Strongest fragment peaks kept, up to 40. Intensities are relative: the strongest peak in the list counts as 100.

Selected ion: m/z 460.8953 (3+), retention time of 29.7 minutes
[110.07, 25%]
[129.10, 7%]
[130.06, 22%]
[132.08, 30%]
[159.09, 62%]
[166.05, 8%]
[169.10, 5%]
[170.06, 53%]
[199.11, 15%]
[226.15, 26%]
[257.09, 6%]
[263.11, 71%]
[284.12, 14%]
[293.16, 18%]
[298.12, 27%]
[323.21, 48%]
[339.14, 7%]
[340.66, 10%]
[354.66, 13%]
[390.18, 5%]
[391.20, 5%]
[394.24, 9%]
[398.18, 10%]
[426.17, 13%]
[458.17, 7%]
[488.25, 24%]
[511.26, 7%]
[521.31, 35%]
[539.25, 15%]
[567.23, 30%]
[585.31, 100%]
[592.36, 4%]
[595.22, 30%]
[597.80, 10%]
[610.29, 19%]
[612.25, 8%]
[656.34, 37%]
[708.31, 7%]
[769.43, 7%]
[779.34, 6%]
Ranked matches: {"WSSNHLAPPKPM[Oxidation]": "secure"}
Modified residues: oxidation on M12; Formula: C62H93N17O17S
Annotation:
y1 +M[Oxidation]	166.05
y2 +P	263.11
y3 +K	391.20
y4 +P	488.25
y5 +P	585.31
y5++	293.16
y6 +A	656.34
y7 +L	769.43
y11++	597.80
b5	612.25
y2-CH4SO	199.11
y5-CH4SO	521.31
b4-NH3	458.17
b5-NH3	595.22
b5-NH3++	298.12
b6-NH3	708.31
b6-NH3++	354.66
b7-NH3	779.34
b7-NH3++	390.18
int(AP)	169.10
int(PK)	226.15
int(PPK)	323.21
int(SNH)	339.14
int(APPK)	394.24
int(SSNH)	426.17
imm. H	110.07
imm. W	159.09

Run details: Derived from Homo sapiens. Ion dissociation was performed by HCD.